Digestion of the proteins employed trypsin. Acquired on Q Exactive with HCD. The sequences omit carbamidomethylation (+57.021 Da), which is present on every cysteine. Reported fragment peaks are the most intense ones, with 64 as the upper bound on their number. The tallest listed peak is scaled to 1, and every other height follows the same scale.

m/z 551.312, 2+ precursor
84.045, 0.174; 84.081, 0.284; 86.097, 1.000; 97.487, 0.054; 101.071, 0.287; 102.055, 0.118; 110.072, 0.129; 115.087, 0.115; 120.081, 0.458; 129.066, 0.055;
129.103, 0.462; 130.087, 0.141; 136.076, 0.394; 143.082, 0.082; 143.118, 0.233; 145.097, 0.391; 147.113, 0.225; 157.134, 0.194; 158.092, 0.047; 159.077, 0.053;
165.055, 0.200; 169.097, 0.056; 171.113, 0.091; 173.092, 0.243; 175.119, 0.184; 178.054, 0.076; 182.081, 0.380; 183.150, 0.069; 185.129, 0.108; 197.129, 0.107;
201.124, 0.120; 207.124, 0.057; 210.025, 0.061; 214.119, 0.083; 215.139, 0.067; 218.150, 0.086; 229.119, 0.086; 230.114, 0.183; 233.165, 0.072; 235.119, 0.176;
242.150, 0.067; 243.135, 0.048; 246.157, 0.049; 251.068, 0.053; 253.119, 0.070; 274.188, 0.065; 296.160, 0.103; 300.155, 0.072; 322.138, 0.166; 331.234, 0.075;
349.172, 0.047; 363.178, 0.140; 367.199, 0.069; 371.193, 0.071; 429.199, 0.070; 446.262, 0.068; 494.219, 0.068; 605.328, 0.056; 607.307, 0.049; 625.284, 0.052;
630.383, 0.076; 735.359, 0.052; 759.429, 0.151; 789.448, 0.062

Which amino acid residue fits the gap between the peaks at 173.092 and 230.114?
A difference of 57.022 is observed; it matches glycine (G), residue mass 57.021.

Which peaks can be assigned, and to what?
y1 147.113, y2 218.150, y3 331.234, y4 446.262, y6 630.383, y7 759.429, b2 173.092, b3 230.114, y1-H2O 129.103, y1-NH3 130.087, y2-NH3 201.124, a2 145.097, internal AGI 242.150, internal GIE 300.155, internal AGIE 371.193, internal EAID 429.199, imm E-H2O 84.045, imm K-NH3 84.081, imm L/I 86.097, imm E 102.055

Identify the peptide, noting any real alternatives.
- TAGIEAIDIAK (prob. 0.99)

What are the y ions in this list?
y1, y2, y3, y4, y6 and y7.

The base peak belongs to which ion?
m/z 86.097 corresponds to imm L/I, i.e. the immonium ion of leucine or isoleucine.